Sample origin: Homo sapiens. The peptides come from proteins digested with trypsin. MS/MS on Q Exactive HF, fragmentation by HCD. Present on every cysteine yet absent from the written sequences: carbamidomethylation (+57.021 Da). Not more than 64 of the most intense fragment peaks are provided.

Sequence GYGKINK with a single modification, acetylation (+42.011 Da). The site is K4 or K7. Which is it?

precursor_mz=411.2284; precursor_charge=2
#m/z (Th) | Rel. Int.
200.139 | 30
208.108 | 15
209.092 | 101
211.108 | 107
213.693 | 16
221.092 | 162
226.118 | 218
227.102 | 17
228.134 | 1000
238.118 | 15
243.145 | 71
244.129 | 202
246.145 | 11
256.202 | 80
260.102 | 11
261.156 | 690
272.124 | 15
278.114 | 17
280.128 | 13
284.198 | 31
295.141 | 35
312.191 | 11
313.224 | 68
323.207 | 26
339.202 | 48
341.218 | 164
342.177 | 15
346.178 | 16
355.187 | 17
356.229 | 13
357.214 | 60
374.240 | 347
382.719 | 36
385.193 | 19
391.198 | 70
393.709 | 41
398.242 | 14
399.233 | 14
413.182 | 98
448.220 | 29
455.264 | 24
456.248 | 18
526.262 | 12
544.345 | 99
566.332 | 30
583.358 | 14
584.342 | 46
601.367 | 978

Placement on K4 fits y2 at 261.156, y3 at 374.240 and b4 at 448.220; placement on K7 does not. Site = K4; peptide = GYGK(ac)INK.

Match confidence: 99%
Peak identities: [(200.139, "int. GK(ac)-CO"), (221.092, "b2"), (228.134, "int. GK(ac)"), (243.145, "y2-H2O"), (244.129, "y2-NH3"), (256.202, "int. K(ac)I-CO"), (260.102, "b3-H2O"), (261.156, "y2"), (278.114, "b3"), (284.198, "int. K(ac)I"), (341.218, "int. GK(ac)I"), (356.229, "y3-H2O"), (357.214, "y3-NH3"), (374.240, "y3"), (382.719, "y6 2+"), (391.198, "int. YGK(ac)"), (398.242, "int. K(ac)IN"), (448.220, "b4"), (455.264, "int. GK(ac)IN"), (544.345, "y4"), (584.342, "y5-NH3"), (601.367, "y5")]